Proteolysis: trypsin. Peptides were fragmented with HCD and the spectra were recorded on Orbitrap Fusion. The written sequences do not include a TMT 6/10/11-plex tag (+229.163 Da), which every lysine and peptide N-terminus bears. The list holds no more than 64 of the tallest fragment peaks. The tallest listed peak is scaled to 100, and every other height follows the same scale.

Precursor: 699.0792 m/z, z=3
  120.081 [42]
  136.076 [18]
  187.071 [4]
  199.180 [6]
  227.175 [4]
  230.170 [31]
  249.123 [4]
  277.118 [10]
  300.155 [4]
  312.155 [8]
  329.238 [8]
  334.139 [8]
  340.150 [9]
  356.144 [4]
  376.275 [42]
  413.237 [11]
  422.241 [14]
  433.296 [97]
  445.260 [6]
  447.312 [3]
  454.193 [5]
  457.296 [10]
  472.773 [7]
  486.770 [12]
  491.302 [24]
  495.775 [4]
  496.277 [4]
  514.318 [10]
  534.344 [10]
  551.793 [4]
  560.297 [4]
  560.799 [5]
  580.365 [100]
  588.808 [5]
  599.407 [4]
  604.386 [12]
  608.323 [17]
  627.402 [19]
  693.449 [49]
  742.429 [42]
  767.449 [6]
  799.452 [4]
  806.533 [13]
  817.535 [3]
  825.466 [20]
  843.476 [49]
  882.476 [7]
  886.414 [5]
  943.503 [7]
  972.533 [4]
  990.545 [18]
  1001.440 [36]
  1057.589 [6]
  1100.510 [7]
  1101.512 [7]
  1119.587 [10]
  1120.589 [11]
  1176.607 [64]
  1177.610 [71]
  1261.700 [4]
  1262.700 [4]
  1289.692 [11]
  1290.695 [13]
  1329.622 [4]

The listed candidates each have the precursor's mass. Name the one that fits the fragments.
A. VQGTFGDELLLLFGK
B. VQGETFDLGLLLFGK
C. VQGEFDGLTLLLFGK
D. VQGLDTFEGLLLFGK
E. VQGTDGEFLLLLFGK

Choice D, VQGLDTFEGLLLFGK. How many b and y ions match? 10 for A, 11 for B, 10 for C, 15 for D and 10 for E.

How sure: near certain
Matched peaks: 120.081 imm F, 187.071 EG internal, 199.180 LL-CO internal, 227.175 LL internal, 230.170 intact tag, 249.123 TF internal, 277.118 FE internal, 300.155 EGL internal, 329.238 b1, 334.139 FEG internal, 376.275 y1, 413.237 EGLL internal, 433.296 y2, 457.296 b2, 514.318 b3, 580.365 y3, 599.407 a4, 627.402 b4, 693.449 y4, 742.429 b5, 806.533 y5, 825.466 b6-H2O, 843.476 b6, 972.533 b7-H2O, 990.545 b7, 1119.587 b8, 1120.589 b8 iso1, 1176.607 b9, 1177.610 b9 iso1, 1261.700 a10, 1262.700 a10 iso1, 1289.692 b10, 1290.695 b10 iso1
Likely also present: TNYYDDVIDYIDK/3 at m/z 699.03, with 445.260 b2, 491.302 y2, 604.386 y3, 608.323 b3, 767.449 y4, 882.476 y5, 886.414 b5, 1001.440 b6, 1100.510 b7